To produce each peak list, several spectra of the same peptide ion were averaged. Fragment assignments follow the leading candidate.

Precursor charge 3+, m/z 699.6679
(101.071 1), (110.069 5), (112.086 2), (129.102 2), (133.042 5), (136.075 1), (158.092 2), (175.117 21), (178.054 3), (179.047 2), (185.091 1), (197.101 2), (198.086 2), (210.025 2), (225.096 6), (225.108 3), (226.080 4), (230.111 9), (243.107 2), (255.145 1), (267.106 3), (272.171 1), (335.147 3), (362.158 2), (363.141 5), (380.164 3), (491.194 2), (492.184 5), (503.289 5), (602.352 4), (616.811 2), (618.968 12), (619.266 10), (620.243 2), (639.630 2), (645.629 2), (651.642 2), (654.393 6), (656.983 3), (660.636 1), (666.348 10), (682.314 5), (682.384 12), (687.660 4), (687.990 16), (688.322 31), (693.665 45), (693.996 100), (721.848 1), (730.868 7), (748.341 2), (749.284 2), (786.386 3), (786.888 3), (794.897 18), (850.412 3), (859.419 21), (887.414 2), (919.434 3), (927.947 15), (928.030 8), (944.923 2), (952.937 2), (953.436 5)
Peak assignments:
175.117 → y1
748.341 → y6
616.811 → y10++
666.348 → y11++
730.868 → y12++
794.897 → y13++
859.419 → y14++
927.947 → y15++
618.968 → y15+++
656.983 → y16+++
243.107 → b2
380.164 → b3
158.092 → y1-NH3
887.414 → y7-NH3
786.386 → y13-NH3++
850.412 → y14-H2O++
919.434 → y15-NH3++
225.096 → b2-H2O
226.080 → b2-NH3
362.158 → b3-H2O
363.141 → b3-NH3
492.184 → b4-NH3
620.243 → b5-NH3
749.284 → b6-NH3
952.937 → b16-H2O++
953.436 → b16-NH3++
101.071 → a1
693.665 → precursor-H2O+++
693.996 → precursor-NH3+++
267.106 → int. HE
110.069 → Imm-H
112.086 → Imm-R-NH3
133.042 → Imm-C(cam)
786.888 → y13-NH3++ isotope
Sequences that fit: {"QNHEQEVNTLRC(+57.02)QLGDR": "confident, 99%"}
PTMs: carbamidomethylation on C12; Calculated mass: 2095.9817 Da; Share of listed intensity explained: 69%; Bonds covered: 9 of 16; Residues whose order the peaks leave open: N8-R11, C12-D16

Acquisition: The origin of the sample is Homo sapiens. Fragmentation method: HCD.